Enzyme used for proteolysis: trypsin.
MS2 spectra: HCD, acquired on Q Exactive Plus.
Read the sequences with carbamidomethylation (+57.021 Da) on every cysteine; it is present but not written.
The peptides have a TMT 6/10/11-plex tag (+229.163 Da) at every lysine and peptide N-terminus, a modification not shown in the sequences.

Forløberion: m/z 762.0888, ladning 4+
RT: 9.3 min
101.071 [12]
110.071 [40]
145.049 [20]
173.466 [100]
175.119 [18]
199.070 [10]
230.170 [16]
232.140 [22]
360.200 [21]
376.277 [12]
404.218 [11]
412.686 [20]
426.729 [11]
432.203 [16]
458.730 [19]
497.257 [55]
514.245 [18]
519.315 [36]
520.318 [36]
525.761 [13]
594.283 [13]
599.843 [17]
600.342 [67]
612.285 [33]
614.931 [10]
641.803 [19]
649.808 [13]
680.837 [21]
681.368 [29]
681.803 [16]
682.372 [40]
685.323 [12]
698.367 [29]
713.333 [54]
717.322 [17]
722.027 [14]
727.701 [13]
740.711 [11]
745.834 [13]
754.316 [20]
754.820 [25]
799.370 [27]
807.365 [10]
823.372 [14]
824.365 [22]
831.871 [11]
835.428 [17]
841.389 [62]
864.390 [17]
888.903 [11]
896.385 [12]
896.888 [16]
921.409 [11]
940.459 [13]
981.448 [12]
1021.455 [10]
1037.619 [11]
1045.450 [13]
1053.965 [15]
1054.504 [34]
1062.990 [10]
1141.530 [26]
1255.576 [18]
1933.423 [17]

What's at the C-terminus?
R, that is, arginine.

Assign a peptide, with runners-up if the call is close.
M[+15.9949]NVGDHQSTM[+15.9949]AGGNENSGGVQTDHQGR, 99%

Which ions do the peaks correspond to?
ion	m/z
y1+	175.119
y2+	232.140
y3+	360.200
y4+	497.257
y5+	612.285
y6+	713.333
y7+	841.389
y8+	940.459
y10+	1054.504
y11+	1141.530
y12+	1255.576
b7++	514.245
b10++	681.803
b11++	717.322
b12++	745.834
y7-NH3+	824.365
y7-NH3++	412.686
b5-CH4SO+	698.367
b6-CH4SO+	835.428
imm Q	101.071
imm H	110.071
tag ion	230.170

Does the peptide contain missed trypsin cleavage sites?
Zero missed sites.

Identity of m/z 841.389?
The peak at m/z 841.389 is the ion y7+, which here means the last 7 residues (QTDHQGR), charge 1+.

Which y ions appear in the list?
y1, y2, y3, y4, y5, y6, y7, y8, y10, y11 and y12.

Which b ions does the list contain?
b7, b10, b11 and b12.